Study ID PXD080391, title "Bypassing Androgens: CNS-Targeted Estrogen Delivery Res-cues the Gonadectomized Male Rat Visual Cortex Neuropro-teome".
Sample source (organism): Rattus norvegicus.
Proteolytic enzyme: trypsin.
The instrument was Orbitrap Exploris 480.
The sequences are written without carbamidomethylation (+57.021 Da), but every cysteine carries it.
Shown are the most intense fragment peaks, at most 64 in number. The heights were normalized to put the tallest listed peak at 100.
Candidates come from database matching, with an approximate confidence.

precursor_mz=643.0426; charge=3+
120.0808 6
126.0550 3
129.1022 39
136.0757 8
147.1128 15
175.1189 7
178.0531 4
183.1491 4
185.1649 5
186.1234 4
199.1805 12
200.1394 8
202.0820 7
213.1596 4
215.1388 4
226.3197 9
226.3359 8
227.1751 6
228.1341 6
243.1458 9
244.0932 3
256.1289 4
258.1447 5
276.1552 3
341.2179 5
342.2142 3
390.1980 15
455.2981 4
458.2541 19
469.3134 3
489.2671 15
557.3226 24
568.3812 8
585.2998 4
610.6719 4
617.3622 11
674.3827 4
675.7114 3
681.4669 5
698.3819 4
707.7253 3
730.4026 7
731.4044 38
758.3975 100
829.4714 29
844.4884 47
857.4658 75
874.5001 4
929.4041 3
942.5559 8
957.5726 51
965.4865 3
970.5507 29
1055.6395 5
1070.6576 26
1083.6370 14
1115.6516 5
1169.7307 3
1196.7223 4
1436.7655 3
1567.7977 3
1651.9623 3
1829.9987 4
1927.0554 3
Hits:
  RAVMVSNVLLINKVNEK | 0.99
Formula: C84H151N25O24S
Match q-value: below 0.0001
Protein: Guanine deaminase (Gda, Q9WTT6)
Protein's organism: Rattus norvegicus
Precursor neutral mass: 1926.106 Da
Order taken from the database: R1-M4, S6-N7
Labelled peaks:
120.0808 6 unknown
126.0550 3 unknown
129.1022 39 y1-H2O
136.0757 8 unknown
147.1128 15 y1
175.1189 7 unknown
178.0531 4 unknown
183.1491 4 unknown
185.1649 5 internal VL-CO
186.1234 4 unknown
199.1805 12 internal LL-CO
200.1394 8 internal IN-CO
202.0820 7 internal SN
213.1596 4 internal VL
215.1388 4 unknown
226.3197 9 unknown
226.3359 8 unknown
227.1751 6 internal LL
228.1341 6 internal IN
243.1458 9 internal NK
244.0932 3 internal NE
256.1289 4 unknown
258.1447 5 y2-H2O
276.1552 3 y2
341.2179 5 internal LIN
342.2142 3 internal NKV
390.1980 15 y3
455.2981 4 internal INKV
458.2541 19 b4
469.3134 3 internal LINK
489.2671 15 y4
557.3226 24 b5
568.3812 8 unknown
585.2998 4 unknown
610.6719 4 unknown
617.3622 11 y5
674.3827 4 unknown
675.7114 3 unknown
681.4669 5 unknown
698.3819 4 unknown
707.7253 3 unknown
730.4026 7 a7
731.4044 38 y6
758.3975 100 b7
829.4714 29 a8
844.4884 47 y7
857.4658 75 b8
874.5001 4 unknown
929.4041 3 unknown
942.5559 8 a9
957.5726 51 y8
965.4865 3 unknown
970.5507 29 b9
1055.6395 5 a10
1070.6576 26 y9
1083.6370 14 b10
1115.6516 5 unknown
1169.7307 3 y10
1196.7223 4 b11
1436.7655 3 unknown
1567.7977 3 unknown
1651.9623 3 b15
1829.9987 4 unknown
1927.0554 3 unknown